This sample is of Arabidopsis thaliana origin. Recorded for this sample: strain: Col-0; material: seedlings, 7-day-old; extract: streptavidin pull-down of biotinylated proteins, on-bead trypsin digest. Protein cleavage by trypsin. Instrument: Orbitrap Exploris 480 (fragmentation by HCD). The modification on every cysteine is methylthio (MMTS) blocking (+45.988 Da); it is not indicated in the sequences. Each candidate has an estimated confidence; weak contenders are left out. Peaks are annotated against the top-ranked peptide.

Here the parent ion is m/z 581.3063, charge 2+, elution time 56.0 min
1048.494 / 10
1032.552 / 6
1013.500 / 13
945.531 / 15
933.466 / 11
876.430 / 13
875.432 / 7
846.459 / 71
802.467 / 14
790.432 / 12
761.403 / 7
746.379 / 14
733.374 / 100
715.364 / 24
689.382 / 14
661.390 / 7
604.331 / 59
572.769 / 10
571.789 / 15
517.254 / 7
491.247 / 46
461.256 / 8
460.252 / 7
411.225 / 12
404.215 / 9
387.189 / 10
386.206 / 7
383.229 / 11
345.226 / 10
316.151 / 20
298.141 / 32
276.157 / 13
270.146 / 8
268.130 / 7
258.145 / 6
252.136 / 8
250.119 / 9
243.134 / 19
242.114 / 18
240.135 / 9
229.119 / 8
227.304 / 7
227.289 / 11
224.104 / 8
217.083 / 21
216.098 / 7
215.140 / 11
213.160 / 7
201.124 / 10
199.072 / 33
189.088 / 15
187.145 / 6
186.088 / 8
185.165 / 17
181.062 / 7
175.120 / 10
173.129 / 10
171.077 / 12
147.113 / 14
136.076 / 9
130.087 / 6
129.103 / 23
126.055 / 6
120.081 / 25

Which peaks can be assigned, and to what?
{"y1": 147.113, "y2": 276.157, "y3": 404.215, "y4": 491.247, "y5": 604.331, "y6": 733.374, "y7": 846.459, "y8": 945.531, "y9": 1032.552, "b2": 217.083, "b3": 316.151, "y1-H2O": 129.103, "y1-NH3": 130.087, "y2-H2O": 258.145, "y3-H2O": 386.206, "y3-NH3": 387.189, "y6-H2O": 715.364, "b2-H2O": 199.072, "b3-H2O": 298.141, "b4-H2O": 411.225, "a2": 189.088, "internal LS-CO": 173.129, "internal VI-CO": 185.165, "internal LS": 201.124, "internal VI": 213.160, "internal IE-CO": 215.140, "internal SQ": 216.098, "internal IE": 243.134}

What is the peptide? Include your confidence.
* ESVIELSQEK | 0.99

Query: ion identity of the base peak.
The m/z 733.374 peak is y6, meaning the last 6 residues (ELSQEK), charge 1+.